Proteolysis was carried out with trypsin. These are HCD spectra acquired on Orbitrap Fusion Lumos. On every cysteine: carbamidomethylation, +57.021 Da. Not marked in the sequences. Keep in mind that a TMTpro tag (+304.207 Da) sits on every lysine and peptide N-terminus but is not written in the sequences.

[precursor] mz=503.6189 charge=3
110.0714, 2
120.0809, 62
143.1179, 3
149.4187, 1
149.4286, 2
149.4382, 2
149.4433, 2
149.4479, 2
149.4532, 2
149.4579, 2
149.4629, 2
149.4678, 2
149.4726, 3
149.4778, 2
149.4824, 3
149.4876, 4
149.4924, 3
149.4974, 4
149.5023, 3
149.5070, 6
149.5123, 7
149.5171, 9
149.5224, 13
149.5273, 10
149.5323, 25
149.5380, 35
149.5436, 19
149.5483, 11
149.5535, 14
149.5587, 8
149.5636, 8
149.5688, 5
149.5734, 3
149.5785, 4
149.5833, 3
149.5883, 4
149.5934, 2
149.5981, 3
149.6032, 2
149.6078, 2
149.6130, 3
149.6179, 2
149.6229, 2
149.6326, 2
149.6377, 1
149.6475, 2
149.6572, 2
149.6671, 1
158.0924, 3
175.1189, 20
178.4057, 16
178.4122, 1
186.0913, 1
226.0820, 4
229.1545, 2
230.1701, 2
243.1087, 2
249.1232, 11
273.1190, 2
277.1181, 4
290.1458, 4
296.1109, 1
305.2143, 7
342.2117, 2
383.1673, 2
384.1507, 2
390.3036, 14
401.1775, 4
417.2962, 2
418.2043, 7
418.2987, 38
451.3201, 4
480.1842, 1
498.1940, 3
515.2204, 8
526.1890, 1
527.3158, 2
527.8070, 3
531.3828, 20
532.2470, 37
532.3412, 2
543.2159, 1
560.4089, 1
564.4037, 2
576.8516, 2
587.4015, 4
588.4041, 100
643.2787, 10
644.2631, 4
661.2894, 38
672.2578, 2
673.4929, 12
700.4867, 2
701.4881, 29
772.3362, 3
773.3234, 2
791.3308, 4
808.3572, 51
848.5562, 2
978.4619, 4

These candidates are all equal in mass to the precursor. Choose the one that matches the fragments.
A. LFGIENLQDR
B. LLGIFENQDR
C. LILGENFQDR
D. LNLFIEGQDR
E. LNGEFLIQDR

Candidate B, LLGIFENQDR. A count of matched b and y ions gives 4 for A, 12 for B, 8 for C, 5 for D and 5 for E.

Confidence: very strong
Peak assignments: immonium F = 120.0809 | y1-17 = 158.0924 | y1 = 175.1189 | NQ internal = 243.1087 | FE-28 internal = 249.1232 | y2-17 = 273.1190 | FE internal = 277.1181 | y2 = 290.1458 | intact tag = 305.2143 | a1 = 390.3036 | y3-17 = 401.1775 | y3 = 418.2043 | b1 = 418.2987 | y4-17 = 515.2204 | b2 = 531.3828 | y4 = 532.2470 | a3 = 560.4089 | b3 = 588.4041 | y5-18 = 643.2787 | y5-17 = 644.2631 | y5 = 661.2894 | a4 = 673.4929 | b4 = 701.4881 | y6-17 = 791.3308 | y6 = 808.3572 | b5 = 848.5562 | y8 = 978.4619